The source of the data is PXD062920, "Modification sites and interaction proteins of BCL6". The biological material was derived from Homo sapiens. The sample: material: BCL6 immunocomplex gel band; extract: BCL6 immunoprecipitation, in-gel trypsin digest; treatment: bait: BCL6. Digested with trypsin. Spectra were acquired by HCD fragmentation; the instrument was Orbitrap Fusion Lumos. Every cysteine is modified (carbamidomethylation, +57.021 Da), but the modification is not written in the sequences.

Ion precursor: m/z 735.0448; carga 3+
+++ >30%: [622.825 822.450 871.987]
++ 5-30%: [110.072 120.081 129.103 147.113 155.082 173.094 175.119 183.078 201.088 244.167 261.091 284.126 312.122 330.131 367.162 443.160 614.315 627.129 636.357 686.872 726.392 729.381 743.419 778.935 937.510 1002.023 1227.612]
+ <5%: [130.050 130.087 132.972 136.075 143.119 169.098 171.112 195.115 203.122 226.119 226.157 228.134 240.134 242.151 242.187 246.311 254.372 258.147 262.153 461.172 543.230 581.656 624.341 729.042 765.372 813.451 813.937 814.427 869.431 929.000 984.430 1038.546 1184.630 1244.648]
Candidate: EAEMVSAIKPPREEFLNSR
Confidence in the match: very high
Modifications: none
Calculated monoisotopic mass: 2202.1103 Da
Precursor error: +1.0 ppm
Intensity explained: 78%
Backbone bonds with an ion: 11 of 18
Observed mass: 2202.113 Da
Peptide ends: one end was not made by the enzyme
Order not fixed by the main ion series: E1-A2, P10-E14, F15-N17
Labelled peaks:
175.12 → y1
262.15 → y2
636.36 → y5
1244.65 → y10
622.83 → y10^2
686.87 → y11^2
743.42 → y12^2
778.94 → y13^2
822.45 → y14^2
871.99 → y15^2
937.51 → y16^2
1002.02 → y17^2
201.09 → b2
330.13 → b3
461.17 → b4
1227.61 → y10-17
614.32 → y10-17^2
813.45 → y14-18^2
813.94 → y14-17^2
929.00 → y16-17^2
183.08 → b2-18
312.12 → b3-18
443.16 → b4-18
1038.55 → b10-18
173.09 → a2
729.04 → prec-18^3
729.38 → prec-17^3
195.12 → internal PP
226.16 → internal KP
228.13 → internal LN
240.13 → internal VSA-18
242.19 → internal IK
258.15 → internal VSA
261.09 → internal EM
120.08 → imm(F)